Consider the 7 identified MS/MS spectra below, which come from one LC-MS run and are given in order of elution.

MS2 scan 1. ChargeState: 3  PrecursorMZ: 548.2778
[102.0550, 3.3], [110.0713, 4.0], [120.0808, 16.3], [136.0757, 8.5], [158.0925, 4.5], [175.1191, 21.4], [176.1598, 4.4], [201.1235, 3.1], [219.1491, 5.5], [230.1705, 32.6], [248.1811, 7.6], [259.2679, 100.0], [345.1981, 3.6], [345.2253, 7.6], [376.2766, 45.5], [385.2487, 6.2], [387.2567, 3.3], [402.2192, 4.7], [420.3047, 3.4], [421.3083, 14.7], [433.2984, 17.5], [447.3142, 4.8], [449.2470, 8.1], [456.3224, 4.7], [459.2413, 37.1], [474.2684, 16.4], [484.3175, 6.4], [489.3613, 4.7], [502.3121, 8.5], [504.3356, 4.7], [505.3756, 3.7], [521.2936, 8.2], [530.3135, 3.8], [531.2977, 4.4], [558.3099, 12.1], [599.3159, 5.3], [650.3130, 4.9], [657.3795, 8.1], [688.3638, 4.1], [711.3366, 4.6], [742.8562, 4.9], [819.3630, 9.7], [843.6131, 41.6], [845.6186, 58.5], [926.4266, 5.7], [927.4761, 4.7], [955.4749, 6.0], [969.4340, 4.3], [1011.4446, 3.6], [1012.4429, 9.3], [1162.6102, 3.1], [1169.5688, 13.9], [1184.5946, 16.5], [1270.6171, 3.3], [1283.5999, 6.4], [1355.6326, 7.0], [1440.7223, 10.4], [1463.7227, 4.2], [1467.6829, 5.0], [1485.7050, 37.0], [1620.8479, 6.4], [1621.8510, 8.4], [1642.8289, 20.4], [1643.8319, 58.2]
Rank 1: (tmt)-GGDVVFEVDEGLR with a sodium ion in place of a proton (+21.982 Da); the site is not settled
Confidence in the match: 0.90
Organism: Bacillus subtilis
Observed mass: 1641.812 Da
Assignments:
- 459.2413: b_3
- 230.1705: intact tag
- 175.1191: y_1
- 1642.8289: p
- 1184.5946: y_10
- 474.2684: y_4
- 120.0808: F immonium
- 1169.5688: b_9
- 558.3099: b_4
- 657.3795: b_5
- 345.2253: y_3
- 1355.6326: b_11
- 955.4749: b_7
- 650.3130: y_11++
- 927.4761: a_7
- 158.0925: y_1-NH3
- 969.4340: y_8-NH3
- 688.3638: y_6
- 530.3135: a_4
- 102.0550: E immonium

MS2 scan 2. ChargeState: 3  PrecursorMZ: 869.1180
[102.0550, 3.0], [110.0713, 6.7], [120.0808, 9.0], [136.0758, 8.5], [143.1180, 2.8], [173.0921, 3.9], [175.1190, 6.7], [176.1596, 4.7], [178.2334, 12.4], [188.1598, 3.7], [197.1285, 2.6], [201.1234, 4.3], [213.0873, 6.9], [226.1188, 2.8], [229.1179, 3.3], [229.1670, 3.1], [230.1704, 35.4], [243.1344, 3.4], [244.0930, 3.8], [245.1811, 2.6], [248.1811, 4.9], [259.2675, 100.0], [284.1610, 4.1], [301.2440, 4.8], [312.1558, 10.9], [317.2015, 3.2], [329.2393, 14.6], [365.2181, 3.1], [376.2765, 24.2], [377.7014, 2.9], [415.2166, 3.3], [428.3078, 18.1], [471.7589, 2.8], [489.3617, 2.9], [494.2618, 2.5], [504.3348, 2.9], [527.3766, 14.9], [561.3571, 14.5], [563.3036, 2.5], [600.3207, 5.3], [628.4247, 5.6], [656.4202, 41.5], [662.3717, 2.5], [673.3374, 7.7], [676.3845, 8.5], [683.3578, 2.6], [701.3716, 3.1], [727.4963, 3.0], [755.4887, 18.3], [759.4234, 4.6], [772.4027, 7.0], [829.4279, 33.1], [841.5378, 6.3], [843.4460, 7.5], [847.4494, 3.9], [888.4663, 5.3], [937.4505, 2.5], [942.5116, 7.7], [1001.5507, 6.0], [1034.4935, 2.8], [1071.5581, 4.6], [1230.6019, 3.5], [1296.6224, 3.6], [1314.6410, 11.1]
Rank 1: (tmt)-SPGETAGIEAGDIIIEM(ox)N(deam)GQK(tmt)
Confidence in the match: 0.99
Mods: a TMT 6/10/11-plex tag on the N-terminus, oxidation on M17, deamidation on N18 and a TMT 6/10/11-plex tag on K21
Cleavages seen: 12 of 20
Organism: Bacillus subtilis
Observed mass: 2604.332 Da
Assignments:
- 230.1704: intact tag
- 829.4279: b_7
- 376.2765: y_1
- 561.3571: y_3
- 1314.6410: b_12
- 676.3845: y_4
- 942.5116: b_8
- 772.4027: b_6
- 1001.5507: y_7-CH4SO
- 600.3207: b_4
- 888.4663: y_6-CH4SO
- 759.4234: y_5-CH4SO
- 1071.5581: b_9
- 244.0930: internal-AGD
- 1296.6224: b_12-H2O
- 317.2015: b_1
- 701.3716: b_5
- 102.0550: E immonium
- 504.3348: y_2
- 683.3578: b_5-H2O

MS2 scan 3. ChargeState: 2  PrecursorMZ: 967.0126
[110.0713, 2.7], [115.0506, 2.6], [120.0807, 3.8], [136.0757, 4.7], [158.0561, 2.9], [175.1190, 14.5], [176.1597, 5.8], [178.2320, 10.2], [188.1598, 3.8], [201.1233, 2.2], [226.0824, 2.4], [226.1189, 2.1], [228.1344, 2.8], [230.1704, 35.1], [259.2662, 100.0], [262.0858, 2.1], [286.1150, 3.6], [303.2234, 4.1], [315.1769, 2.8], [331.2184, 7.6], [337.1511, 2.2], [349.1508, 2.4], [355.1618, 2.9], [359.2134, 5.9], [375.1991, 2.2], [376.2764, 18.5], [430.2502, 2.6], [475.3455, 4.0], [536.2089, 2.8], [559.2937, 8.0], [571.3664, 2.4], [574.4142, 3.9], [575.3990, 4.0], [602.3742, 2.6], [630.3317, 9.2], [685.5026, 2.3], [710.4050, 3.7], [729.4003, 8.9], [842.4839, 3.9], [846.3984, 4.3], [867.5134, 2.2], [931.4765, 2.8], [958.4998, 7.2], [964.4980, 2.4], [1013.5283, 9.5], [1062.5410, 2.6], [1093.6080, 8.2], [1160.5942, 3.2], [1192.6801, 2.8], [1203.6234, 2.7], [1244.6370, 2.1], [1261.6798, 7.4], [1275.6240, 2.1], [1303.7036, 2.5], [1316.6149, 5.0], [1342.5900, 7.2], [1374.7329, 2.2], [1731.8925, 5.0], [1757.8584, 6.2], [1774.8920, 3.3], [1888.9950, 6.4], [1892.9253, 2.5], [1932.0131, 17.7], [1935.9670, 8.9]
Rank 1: (tmt)-EAEAVLSAISVEEAER with an M+1 precursor
Confidence in the match: 0.99
Mods: a TMT 6/10/11-plex tag on the N-terminus
Cleavages seen: 8 of 15
Organism: Bacillus subtilis
Observed mass: 1932.011 Da (M+1 peak)
Assignments:
- 230.1704: intact tag
- 1932.0131: p
- 175.1190: y_1
- 630.3317: b_4
- 729.4003: b_5
- 559.2937: b_3
- 331.2184: a_1
- 359.2134: b_1
- 842.4839: b_6
- 1203.6234: y_11
- 430.2502: b_2
- 375.1991: y_3

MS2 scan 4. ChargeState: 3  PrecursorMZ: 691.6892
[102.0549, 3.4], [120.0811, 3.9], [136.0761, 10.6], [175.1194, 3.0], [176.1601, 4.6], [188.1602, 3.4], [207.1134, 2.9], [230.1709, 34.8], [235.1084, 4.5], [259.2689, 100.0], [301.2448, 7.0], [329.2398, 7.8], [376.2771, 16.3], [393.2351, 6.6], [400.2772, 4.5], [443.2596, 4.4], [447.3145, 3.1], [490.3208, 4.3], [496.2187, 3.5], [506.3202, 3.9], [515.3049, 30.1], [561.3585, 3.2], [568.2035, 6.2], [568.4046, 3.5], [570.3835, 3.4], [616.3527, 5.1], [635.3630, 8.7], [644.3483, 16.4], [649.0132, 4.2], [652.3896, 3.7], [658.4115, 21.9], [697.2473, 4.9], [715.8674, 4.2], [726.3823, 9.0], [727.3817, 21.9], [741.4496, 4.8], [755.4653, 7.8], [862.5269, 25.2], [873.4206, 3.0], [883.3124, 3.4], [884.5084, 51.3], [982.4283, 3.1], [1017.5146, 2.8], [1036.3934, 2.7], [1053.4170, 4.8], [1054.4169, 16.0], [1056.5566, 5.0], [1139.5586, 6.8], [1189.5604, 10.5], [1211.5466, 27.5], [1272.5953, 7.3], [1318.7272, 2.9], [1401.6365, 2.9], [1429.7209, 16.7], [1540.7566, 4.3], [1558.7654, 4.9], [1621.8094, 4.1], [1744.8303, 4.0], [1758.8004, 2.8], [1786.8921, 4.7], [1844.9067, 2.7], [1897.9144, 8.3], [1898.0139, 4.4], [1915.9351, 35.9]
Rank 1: (tmt)-VADEPFEGDPLK(tmt)FE and a sodium ion in place of a proton (+21.982 Da), position not fixed by the fragments
Confidence in the match: 0.90
Organism: Bacillus subtilis
Observed mass: 2072.046 Da
Assignments:
- 230.1709: intact tag
- 515.3049: b_3
- 1211.5466: b_9
- 862.5269: y_5
- 1429.7209: y_10
- 644.3483: b_4
- 635.3630: y_3-NH3
- 329.2398: b_1
- 301.2448: a_1
- 568.2035: internal-PFEGD(na)
- 616.3527: a_4
- 1056.5566: y_7
- 1558.7654: y_11
- 400.2772: b_2
- 1540.7566: y_11-H2O
- 1744.8303: y_13
- 120.0811: F immonium
- 652.3896: y_3
- 568.4046: internal-PLK(tmt)
- 102.0549: E immonium
- 1017.5146: b_7

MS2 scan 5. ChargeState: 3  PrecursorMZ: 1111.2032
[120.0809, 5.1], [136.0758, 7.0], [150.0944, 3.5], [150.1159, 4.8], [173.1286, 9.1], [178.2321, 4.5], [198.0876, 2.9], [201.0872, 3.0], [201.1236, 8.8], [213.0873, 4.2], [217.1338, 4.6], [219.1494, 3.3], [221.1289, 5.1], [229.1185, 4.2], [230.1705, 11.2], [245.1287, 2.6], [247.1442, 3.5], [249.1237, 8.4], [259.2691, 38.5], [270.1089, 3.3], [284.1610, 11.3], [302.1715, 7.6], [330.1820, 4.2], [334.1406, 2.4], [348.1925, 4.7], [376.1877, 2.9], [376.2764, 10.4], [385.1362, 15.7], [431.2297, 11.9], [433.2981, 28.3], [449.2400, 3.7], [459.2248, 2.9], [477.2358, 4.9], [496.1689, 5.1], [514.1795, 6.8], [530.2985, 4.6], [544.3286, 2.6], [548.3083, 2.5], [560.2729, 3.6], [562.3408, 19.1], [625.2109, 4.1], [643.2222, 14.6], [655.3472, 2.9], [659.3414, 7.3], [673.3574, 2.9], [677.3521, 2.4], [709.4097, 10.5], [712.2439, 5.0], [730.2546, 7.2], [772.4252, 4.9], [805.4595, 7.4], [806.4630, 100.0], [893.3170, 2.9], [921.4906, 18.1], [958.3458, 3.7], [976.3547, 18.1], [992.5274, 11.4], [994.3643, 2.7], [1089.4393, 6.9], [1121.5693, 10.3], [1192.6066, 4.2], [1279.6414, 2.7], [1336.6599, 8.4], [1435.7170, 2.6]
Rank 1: TVTFVELPDGDEESYTIVGSAEADPFEGK(tmt)
Confidence in the match: 0.99
Mods: a TMT 6/10/11-plex tag on K29
Cleavages seen: 17 of 28
Organism: Bacillus subtilis
Observed mass: 3330.588 Da
Assignments:
- 806.4630: y_5
- 433.2981: y_2
- 562.3408: y_3
- 921.4906: y_6
- 385.1362: internal-PDGD
- 643.2222: internal-PDGDEE
- 431.2297: b_4-H2O
- 992.5274: y_7
- 284.1610: b_3-H2O
- 230.1705: intact tag
- 709.4097: y_4
- 376.2764: y_1
- 1121.5693: y_8
- 173.1286: a_2
- 201.1236: b_2
- 249.1237: internal-TF
- 1336.6599: y_11
- 302.1715: b_3
- 659.3414: b_6-H2O
- 136.0758: Y immonium
- 514.1795: internal-PDGDE
- 221.1289: internal-TF-CO
- 120.0809: F immonium
- 772.4252: b_7-H2O
- 477.2358: internal-TFVE
- 348.1925: internal-VTF
- 217.1338: internal-PF-CO
- 530.2985: b_5-H2O
- 330.1820: internal-VTF-H2O
- 1192.6066: y_9
- 229.1185: internal-VE
- 213.0873: internal-PD
- 449.2400: b_4
- 247.1442: internal-FV
- 219.1494: internal-FV-CO
- 270.1089: internal-PDG
- 201.0872: internal-AE
- 376.1877: internal-FVE
- 1279.6414: y_10
- 245.1287: internal-PF
- 544.3286: y_3-H2O
- 1435.7170: y_12
- 548.3083: b_5
- 334.1406: internal-FEG
- 677.3521: b_6

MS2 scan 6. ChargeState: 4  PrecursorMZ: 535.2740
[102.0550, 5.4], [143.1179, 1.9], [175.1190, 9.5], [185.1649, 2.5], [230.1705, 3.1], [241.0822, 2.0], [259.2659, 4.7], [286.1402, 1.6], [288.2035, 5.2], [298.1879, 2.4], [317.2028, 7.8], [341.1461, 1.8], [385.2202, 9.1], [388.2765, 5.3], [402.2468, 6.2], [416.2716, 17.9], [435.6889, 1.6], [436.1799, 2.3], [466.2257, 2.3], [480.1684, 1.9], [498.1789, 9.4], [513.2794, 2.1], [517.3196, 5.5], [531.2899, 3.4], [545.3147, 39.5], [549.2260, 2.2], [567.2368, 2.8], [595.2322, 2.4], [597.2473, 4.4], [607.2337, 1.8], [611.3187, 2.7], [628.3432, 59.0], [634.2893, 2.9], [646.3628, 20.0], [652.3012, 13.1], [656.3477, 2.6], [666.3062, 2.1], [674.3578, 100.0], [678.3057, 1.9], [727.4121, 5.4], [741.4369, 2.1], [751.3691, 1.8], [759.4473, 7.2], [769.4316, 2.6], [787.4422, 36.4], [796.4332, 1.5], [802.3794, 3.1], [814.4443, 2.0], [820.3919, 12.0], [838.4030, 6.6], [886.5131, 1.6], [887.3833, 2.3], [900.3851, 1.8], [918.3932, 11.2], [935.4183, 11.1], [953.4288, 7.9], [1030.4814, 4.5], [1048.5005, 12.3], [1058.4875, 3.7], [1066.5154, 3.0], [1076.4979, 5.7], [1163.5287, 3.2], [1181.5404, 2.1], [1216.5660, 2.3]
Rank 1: (tmt)-SVEELVADLDSVPENIR with an aluminium ion in place of three protons (+23.958 Da) (unlocalised)
Confidence in the match: 0.90
Organism: Bacillus subtilis
Observed mass: 2137.067 Da
Assignments:
- 674.3578: b_4
- 628.3432: y_5
- 545.3147: b_3
- 787.4422: b_5
- 646.3628: a_4
- 416.2716: b_2
- 1048.5005: y_9-H2O
- 935.4183: y_8-H2O
- 175.1190: y_1
- 385.2202: y_3-NH3
- 953.4288: y_8
- 317.2028: b_1
- 759.4473: a_5
- 402.2468: y_3
- 517.3196: a_3
- 727.4121: y_6
- 102.0550: E immonium
- 388.2765: a_2
- 288.2035: y_2
- 531.2899: y_4
- 1163.5287: y_10-H2O
- 230.1705: intact tag
- 1066.5154: y_9
- 611.3187: y_5-NH3
- 769.4316: b_5-H2O
- 656.3477: b_4-H2O
- 513.2794: y_4-H2O
- 1181.5404: y_10
- 814.4443: y_7
- 341.1461: internal-PEN
- 286.1402: internal-VAD
- 886.5131: b_6
- 796.4332: y_7-H2O

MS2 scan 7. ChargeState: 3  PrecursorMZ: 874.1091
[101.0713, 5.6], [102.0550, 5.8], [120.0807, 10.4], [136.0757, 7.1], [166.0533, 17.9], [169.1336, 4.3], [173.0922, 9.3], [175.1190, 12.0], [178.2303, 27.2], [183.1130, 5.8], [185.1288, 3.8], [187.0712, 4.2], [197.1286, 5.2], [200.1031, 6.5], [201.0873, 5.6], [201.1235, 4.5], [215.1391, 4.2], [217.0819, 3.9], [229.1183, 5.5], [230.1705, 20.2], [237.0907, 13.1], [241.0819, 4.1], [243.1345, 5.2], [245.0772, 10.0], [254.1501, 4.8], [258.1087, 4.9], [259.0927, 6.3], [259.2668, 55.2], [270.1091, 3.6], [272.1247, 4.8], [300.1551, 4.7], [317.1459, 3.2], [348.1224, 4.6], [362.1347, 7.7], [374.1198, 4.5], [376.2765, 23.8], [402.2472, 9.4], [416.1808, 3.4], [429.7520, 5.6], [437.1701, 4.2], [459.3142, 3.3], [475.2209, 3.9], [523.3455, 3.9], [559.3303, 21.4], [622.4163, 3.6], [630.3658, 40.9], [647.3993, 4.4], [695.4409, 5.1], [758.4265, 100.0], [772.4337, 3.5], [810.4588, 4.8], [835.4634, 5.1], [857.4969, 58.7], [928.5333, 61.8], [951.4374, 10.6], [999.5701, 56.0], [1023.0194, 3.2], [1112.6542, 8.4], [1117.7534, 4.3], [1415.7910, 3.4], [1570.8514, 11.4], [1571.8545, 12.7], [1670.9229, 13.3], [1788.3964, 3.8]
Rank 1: (tmt)-ESIAQVAAISAADEEVGSLIAEAM(ox)
Confidence in the match: 0.90
Mods: a TMT 6/10/11-plex tag on the N-terminus and oxidation on M24
Cleavages seen: 10 of 23
Observed mass: 2619.305 Da
Assignments:
- 758.4265: b_5
- 928.5333: b_7
- 857.4969: b_6
- 999.5701: b_8
- 630.3658: b_4
- 559.3303: b_3
- 230.1705: intact tag
- 166.0533: y_1
- 237.0907: y_2
- 245.0772: internal-DE
- 173.0922: y_2-CH4SO
- 1112.6542: b_9
- 200.1031: internal-AQ
- 259.0927: internal-EE
- 102.0550: E immonium
- 183.1130: internal-SI-H2O
- 201.0873: internal-AE
- 101.0713: Q immonium
- 229.1183: internal-EV
- 258.1087: internal-AAD
- 272.1247: internal-AEA
- 348.1224: y_3-H2O
- 201.1235: internal-SI
- 374.1198: internal-DEE
- 437.1701: y_4
- 187.0712: internal-AD
- 241.0819: internal-EE-H2O
- 217.0819: internal-DE-CO
- 185.1288: internal-IA

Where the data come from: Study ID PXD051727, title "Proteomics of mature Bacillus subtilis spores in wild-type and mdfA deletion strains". Sample source (organism): Bacillus subtilis PY79. The study asks how metabolic differentiation during sporulation, which depends on the mdfA (yjbA) gene, affects the proteome of mature Bacillus subtilis spores. Wild-type and mdfA deletion spores were labelled with two TMT10plex tags (129C and 130N), combined, and split into eight high-pH reversed-phase fractions. Spores lysed in 8 M urea, reduced with TCEP, alkylated with chloroacetamide, digested with LysC and trypsin, C18 desalted, TMT10plex labelled, high-pH reversed-phase fractionated into 8 fractions; nano-UPLC C18 with Orbitrap Fusion Lumos HCD data-dependent acquisition. Sample conditions: strain: PY79; material: mature spores; extract: high pH reversed-phase peptide fraction; fraction: 1. Digestion protease: trypsin.